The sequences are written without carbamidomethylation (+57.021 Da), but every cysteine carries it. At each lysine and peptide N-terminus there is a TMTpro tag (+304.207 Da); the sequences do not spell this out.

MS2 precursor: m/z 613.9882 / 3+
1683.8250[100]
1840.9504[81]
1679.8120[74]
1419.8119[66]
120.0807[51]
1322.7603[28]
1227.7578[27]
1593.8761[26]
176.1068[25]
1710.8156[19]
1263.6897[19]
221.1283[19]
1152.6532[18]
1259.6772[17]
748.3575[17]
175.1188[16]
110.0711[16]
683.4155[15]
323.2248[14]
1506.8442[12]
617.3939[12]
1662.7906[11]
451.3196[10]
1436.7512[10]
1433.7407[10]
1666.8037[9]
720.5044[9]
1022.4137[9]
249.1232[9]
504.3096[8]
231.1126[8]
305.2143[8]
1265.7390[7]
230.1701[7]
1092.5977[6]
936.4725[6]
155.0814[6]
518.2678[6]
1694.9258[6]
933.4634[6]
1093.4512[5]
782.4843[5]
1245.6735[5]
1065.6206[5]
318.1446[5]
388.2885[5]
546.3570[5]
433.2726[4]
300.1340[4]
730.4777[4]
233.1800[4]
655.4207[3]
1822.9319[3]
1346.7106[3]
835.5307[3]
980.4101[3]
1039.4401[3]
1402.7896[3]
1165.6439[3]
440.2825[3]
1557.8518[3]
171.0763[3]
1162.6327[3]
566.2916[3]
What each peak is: 175.1188: y1, 305.2143: whole tag, 433.2726: b1, 504.3096: b2, 518.2678: y4, 617.3939: b3, 730.4777: b4, 748.3575: y6, 1022.4137: y9-NH3, 1039.4401: y9, 1092.5977: b8, 1093.4512: y10-NH3
Peptide matches:
- QALIAPGDTESQQR with a sodium ion in place of a proton (+21.982 Da) (unlocalised) 0.40
Neutral mass: 1838.943 Da

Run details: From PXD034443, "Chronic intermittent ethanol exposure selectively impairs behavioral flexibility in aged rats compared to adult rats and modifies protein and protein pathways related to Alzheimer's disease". Material from Rattus norvegicus was analysed. Sample conditions: material: hippocampus; time: aged (70 weeks old at start); tmt mix: ethanol gavage and water gavage rats; fraction: 21. For digestion, trypsin was used. Acquisition instrument: Q Exactive HF.